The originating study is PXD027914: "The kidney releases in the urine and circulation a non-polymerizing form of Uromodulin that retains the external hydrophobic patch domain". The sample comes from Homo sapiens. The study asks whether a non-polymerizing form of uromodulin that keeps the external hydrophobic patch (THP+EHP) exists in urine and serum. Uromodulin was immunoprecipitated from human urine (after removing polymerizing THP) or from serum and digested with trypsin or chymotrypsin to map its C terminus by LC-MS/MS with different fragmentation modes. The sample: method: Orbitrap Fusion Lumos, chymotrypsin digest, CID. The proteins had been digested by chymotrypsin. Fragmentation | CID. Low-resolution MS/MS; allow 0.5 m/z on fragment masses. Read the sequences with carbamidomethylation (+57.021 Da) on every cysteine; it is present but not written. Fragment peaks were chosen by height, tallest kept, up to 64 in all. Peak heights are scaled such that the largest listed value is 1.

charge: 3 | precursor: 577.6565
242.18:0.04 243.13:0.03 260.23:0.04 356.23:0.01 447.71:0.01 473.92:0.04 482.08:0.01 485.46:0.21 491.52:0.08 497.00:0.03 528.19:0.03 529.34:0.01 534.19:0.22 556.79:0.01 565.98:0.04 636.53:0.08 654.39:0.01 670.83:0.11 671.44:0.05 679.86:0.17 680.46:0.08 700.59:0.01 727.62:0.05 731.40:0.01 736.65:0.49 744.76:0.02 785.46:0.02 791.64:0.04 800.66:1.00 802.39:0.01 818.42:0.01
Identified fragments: 260.23 (y2), 818.42 (b8), 473.92 (b9^2), 636.53 (b12^2), 679.86 (b13^2), 736.65 (b14^2), 491.52 (b14^3), 800.66 (b15^2), 534.19 (b15^3), 242.18 (y2-H2O), 670.83 (b13-H2O^2), 727.62 (b14-H2O^2), 485.46 (b14-H2O^3), 791.64 (b15-H2O^2)
Assignment: SLKTVSDSKPDLSLQL (high)
Chemical formula: C75H131N19O27
Taxon: Homo sapiens
Residues whose order the peaks leave open: S1-S8, P10-L12